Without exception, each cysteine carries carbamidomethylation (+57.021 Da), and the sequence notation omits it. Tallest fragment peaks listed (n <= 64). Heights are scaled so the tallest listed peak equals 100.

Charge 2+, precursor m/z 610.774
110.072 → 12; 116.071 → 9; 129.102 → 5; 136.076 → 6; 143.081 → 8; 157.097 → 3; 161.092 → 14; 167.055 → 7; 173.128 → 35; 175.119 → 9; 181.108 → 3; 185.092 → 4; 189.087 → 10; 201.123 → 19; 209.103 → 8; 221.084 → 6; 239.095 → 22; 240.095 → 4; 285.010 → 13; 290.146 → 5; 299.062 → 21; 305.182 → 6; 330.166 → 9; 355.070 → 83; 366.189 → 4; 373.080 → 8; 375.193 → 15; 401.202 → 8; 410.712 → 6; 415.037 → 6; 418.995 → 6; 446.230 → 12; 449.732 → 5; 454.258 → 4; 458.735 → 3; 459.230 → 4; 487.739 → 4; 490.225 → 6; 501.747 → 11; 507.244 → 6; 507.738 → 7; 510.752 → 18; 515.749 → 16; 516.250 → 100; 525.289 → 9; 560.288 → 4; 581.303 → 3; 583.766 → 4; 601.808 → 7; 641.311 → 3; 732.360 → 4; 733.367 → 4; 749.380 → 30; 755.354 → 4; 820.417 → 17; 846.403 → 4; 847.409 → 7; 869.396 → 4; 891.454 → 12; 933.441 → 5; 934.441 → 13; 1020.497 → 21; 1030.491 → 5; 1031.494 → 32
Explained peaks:
  175.119 y_1 +R
  641.311 y_6
  755.354 y_7 +N
  869.396 y_8 +N
  189.087 b_2 +TS
  161.092 a_2
  110.072 imm. H
  136.076 imm. Y
ID: TSYNNGSGQHR
Reliability: 0.90
Mods: none
Protein: RNA-binding protein (Contains RRM and Pumilio-like repeats) (A0A0F7SHD9)
Taxon: Phaffia rhodozyma
Observed mass: 1219.533 Da

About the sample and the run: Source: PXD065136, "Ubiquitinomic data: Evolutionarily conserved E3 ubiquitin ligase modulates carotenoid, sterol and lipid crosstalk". Species: Phaffia rhodozyma. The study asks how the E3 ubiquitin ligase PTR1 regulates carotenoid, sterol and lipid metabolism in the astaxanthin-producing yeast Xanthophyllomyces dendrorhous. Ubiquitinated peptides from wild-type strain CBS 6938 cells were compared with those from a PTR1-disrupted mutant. Experimental condition: strain: CBS 6938; genotype: wild type; material: cells; time: 12 h culture; extract: K-ε-GG ubiquitin remnant peptide enrichment. Proteins were subjected to digestion with trypsin. Fragmentation was carried out by HCD, with Q Exactive HF-X as the instrument.